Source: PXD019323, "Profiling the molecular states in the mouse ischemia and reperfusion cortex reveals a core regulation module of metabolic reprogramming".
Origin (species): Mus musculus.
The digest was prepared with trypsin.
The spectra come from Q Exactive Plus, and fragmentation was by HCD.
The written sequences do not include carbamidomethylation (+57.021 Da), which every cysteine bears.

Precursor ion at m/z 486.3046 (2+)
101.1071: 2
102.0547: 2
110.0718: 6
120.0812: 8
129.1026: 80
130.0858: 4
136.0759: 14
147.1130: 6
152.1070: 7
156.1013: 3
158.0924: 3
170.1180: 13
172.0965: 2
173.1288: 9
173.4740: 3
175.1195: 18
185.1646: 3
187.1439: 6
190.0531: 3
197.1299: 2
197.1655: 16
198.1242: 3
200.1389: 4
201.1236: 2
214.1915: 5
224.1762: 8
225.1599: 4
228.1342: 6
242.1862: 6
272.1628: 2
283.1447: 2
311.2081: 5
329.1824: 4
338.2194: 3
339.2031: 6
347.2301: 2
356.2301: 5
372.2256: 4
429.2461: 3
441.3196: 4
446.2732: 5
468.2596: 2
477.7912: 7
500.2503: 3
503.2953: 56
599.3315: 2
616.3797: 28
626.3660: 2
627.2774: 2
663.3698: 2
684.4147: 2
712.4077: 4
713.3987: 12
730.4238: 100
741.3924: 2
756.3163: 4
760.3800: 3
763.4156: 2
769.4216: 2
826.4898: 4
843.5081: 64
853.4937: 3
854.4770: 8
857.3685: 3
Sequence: KLNIGGK(hib)R (0.90)
Mods: hydroxyisobutyrylation on K7
Theoretical neutral mass: 970.5924 Da
Precursor error: +2.3 ppm
Intensity explained: 58%
Bonds covered: 6 of 7
Source protein: Ras-related protein Rab-21 (Rab21, P35282)
Organism: Mus musculus
Neutral mass: 970.595 Da
Order not fixed by the main ion series: G6-K7
Peaks accounted for:
175.1195 → y1
446.2732 → y3
503.2953 → y4
616.3797 → y5
730.4238 → y6
843.5081 → y7
242.1862 → b2
356.2301 → b3
158.0924 → y1-NH3
372.2256 → y2-NH3
429.2461 → y3-NH3
713.3987 → y6-NH3
224.1762 → b2-H2O
225.1599 → b2-NH3
338.2194 → b3-H2O
339.2031 → b3-NH3
101.1071 → a1
214.1915 → a2
477.7912 → p-NH3 2+
200.1389 → internal LN-CO
228.1342 → internal LN
272.1628 → internal GK(hib)
329.1824 → internal GGK(hib)